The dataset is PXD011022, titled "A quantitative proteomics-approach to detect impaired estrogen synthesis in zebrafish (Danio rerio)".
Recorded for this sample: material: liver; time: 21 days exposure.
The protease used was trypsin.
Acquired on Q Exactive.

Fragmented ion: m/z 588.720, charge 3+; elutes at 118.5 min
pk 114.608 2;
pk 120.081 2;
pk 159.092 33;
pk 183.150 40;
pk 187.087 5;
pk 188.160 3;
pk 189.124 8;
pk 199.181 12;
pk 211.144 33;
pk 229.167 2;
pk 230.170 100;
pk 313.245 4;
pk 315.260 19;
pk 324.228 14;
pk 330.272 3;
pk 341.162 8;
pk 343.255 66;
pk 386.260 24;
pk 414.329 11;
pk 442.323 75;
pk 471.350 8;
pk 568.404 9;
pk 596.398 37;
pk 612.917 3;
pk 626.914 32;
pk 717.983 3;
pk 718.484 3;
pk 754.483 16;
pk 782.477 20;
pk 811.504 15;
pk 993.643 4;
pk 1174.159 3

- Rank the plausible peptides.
  (+229.16)-LVPGWIK(+229.16)PIIIG, near certain, 99%

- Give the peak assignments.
  159.092 = imm. W | 183.150 = internal PI-CO | 189.124 = y2 | 211.144 = internal PI | 230.170 = whole tag | 315.260 = a1 | 324.228 = internal PII | 341.162 = internal PGW | 343.255 = b1 | 414.329 = a2 | 442.323 = b2 | 471.350 = internal IK(+229.16) | 568.404 = a4 | 596.398 = b4 | 626.914 = b7²⁺ | 754.483 = a5 | 782.477 = b5 | 811.504 = internal PGWIK(+229.16)